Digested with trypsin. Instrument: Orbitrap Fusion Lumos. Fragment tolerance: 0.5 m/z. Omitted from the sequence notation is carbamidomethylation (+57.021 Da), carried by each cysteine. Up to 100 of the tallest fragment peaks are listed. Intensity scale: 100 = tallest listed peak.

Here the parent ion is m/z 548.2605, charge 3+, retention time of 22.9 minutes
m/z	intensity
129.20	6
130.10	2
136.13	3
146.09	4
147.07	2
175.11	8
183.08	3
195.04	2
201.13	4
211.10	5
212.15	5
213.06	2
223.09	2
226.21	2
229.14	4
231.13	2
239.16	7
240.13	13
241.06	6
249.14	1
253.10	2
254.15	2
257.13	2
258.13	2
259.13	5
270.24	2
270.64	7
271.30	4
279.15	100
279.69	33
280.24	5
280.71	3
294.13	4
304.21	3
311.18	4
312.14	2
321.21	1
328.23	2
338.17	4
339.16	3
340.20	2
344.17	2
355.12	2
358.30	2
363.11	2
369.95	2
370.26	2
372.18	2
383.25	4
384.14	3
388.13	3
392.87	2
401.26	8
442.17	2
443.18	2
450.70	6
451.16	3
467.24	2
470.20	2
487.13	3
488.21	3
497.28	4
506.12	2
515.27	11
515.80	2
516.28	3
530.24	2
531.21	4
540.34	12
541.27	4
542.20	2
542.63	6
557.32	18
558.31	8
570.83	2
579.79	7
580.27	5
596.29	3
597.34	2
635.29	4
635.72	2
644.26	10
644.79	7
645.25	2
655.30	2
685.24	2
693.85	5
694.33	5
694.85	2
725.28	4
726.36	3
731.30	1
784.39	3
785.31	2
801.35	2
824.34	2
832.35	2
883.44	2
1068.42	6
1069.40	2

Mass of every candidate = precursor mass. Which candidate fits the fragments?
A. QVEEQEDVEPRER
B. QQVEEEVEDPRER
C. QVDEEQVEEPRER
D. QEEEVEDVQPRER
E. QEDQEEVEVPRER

Choose B, QQVEEEVEDPRER. A count of matched b and y ions gives 11 for A, 13 for B, 6 for C, 11 for D and 11 for E.

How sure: 99%
Peak annotations: y1 (175.11) | y2 (304.21) | y4 (557.32) | y4 2+ (279.15) | y6 (801.35) | y6 2+ (401.26) | y7 2+ (450.70) | y8 2+ (515.27) | y9 2+ (579.79) | y10 2+ (644.26) | y11 2+ (693.85) | b2 (257.13) | y4-NH3 (540.34) | b2-H2O (239.16) | b2-NH3 (240.13) | b4-H2O (467.24) | b5-H2O (596.29) | a2 (229.14) | y4-NH3 M+1 (541.27) | y4 M+1 (558.31)